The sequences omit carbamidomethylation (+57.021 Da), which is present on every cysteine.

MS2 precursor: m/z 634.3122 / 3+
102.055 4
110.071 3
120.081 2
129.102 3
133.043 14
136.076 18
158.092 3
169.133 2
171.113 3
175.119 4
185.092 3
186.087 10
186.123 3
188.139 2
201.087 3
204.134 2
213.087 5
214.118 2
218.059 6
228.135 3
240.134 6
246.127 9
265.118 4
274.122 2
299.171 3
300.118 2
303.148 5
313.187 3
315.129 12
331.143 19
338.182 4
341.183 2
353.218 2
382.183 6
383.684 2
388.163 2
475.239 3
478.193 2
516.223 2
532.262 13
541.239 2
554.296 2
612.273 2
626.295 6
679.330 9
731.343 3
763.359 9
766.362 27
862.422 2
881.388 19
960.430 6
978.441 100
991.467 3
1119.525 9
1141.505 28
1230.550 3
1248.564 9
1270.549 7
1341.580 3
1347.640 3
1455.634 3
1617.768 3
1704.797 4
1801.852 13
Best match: VPSGVNVEGAEVHGFSMGK (0.99)
Modifications: none | Molecular formula: C82H129N23O27S | Calculated monoisotopic mass: 1899.9149 Da | Measured neutral mass: 1899.915 Da
Fragment annotation:
102.055 4 immonium E
110.071 3 immonium H
120.081 2 immonium F
129.102 3 y1-18
133.043 14 unknown
136.076 18 unknown
158.092 3 unknown
169.133 2 a2
171.113 3 unknown
175.119 4 unknown
185.092 3 unknown
186.087 10 unknown
186.123 3 y2-18
188.139 2 unknown
201.087 3 unknown
204.134 2 y2
213.087 5 unknown
214.118 2 unknown
218.059 6 unknown
228.135 3 unknown
240.134 6 unknown
246.127 9 unknown
265.118 4 unknown
274.122 2 unknown
299.171 3 unknown
300.118 2 unknown
303.148 5 unknown
313.187 3 a4
315.129 12 unknown
331.143 19 unknown
338.182 4 unknown
341.183 2 b4
353.218 2 unknown
382.183 6 y7^2
383.684 2 unknown
388.163 2 unknown
475.239 3 unknown
478.193 2 unknown
516.223 2 unknown
532.262 13 unknown
541.239 2 unknown
554.296 2 b6
612.273 2 unknown
626.295 6 y6
679.330 9 unknown
731.343 3 y14^2
763.359 9 y7
766.362 27 unknown
862.422 2 y8
881.388 19 unknown
960.430 6 unknown
978.441 100 unknown
991.467 3 y9
1119.525 9 y11
1141.505 28 unknown
1230.550 3 y12-18
1248.564 9 y12
1270.549 7 unknown
1341.580 3 unknown
1347.640 3 y13
1455.634 3 unknown
1617.768 3 y16
1704.797 4 y17
1801.852 13 y18

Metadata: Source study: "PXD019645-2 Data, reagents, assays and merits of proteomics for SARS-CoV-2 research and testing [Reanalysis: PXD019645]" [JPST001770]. Enzymatic digestion was performed using trypsin. The instrument in this experiment was Orbitrap Fusion Lumos.